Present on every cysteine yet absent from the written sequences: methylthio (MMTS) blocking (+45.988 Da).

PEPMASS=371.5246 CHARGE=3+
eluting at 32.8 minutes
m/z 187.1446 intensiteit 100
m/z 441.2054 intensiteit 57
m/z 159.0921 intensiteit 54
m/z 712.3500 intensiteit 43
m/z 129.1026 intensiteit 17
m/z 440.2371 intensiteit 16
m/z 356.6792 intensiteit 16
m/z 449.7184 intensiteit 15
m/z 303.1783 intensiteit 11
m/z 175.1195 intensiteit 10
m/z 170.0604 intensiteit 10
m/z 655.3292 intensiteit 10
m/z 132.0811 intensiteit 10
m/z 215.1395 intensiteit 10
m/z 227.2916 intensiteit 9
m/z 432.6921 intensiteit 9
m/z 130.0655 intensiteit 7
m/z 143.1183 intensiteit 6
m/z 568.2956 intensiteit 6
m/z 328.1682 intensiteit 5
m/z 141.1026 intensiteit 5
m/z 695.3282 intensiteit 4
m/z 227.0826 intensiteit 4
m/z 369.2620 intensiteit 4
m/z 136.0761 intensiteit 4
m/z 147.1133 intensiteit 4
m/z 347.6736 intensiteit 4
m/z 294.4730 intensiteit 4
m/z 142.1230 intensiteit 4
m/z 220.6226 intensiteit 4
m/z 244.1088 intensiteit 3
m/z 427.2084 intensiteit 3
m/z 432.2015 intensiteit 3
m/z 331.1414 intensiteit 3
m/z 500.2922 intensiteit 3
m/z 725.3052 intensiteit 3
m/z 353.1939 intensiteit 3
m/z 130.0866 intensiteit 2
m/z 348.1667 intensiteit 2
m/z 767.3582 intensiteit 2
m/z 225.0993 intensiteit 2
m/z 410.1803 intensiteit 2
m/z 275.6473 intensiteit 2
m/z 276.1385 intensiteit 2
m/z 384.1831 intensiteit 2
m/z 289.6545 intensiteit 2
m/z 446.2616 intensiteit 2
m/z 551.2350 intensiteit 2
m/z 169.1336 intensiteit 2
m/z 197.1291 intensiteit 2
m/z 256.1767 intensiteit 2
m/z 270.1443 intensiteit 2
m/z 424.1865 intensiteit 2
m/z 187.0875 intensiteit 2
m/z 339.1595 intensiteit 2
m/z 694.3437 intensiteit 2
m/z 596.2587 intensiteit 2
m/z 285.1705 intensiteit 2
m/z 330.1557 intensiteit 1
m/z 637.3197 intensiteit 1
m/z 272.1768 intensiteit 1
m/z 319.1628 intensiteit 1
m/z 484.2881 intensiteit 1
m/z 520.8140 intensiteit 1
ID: TLWGSQHQR
Posterior probability: 99%
Other contenders: none
PTMs: none
Monoisotopic mass: 1111.5523 Da
Bonds covered: 7 of 8
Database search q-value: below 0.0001
Order taken from the database: T1-L2
Explained peaks:
mz,ion
175.1195,y1
303.1783,y2
440.2371,y3
220.6226,y3²⁺
568.2956,y4
655.3292,y5
328.1682,y5²⁺
712.3500,y6
356.6792,y6²⁺
449.7184,y7²⁺
215.1395,b2
276.1385,y4-NH3²⁺
637.3197,y5-H2O
319.1628,y5-H2O²⁺
694.3437,y6-H2O
695.3282,y6-NH3
347.6736,y6-H2O²⁺
348.1667,y6-NH3²⁺
441.2054,y7-NH3²⁺
197.1291,b2-H2O
187.1446,a2
244.1088,internal WG
331.1414,internal WGS
410.1803,internal GSQH
159.0921,immonium W

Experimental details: Biological source: Arabidopsis thaliana. Sample conditions: strain: Col-0; material: seedlings, 7-day-old; extract: streptavidin pull-down of biotinylated proteins, on-bead trypsin digest. Proteolysis was carried out with trypsin. The measurements used Orbitrap Exploris 480 as the mass spectrometer and HCD for fragmentation.